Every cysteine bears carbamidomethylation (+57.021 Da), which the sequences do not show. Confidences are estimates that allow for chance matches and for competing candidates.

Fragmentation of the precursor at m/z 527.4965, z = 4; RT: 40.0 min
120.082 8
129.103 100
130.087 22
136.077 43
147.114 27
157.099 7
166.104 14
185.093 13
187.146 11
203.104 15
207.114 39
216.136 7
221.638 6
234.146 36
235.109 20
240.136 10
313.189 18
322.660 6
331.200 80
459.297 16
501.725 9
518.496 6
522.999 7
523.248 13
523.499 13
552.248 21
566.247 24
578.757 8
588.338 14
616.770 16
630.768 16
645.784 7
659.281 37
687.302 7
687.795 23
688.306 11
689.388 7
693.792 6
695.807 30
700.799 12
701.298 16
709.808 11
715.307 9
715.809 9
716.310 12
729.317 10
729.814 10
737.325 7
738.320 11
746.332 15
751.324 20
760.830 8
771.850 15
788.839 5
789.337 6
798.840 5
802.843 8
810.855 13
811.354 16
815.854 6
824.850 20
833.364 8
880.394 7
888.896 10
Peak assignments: y_1 +K 147.114; y_2 +S 234.146; y_3 +P 331.200; y_3(2+) 166.104; y_4 +K 459.297; y_5 +E 588.338; y_6 +T 689.388; y_15(2+) 880.394; b_2 +AY 235.109; b_15(2+) 888.896; y_1-18 129.103; y_1-17 130.087; y_2-18 216.136; y_3-18 313.189; y_3-18(2+) 157.099; y_4-17(2+) 221.638; a_2 207.114; prec-18(4+) 522.999; prec-17(4+) 523.248; int PS 185.093; int TT 203.104; immonium F 120.082; immonium Y 136.077; prec-17(4+) 13C 523.499
Best candidate: AYLLQNFNEEGTTEKPSK + a calcium ion in place of two protons (+37.947 Da) (site open)
Conf.: 0.40
Lower-ranked matches: none of these (prob. 0.60)

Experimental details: The digesting enzyme was trypsin. Acquired on Orbitrap Exploris 480 with HCD.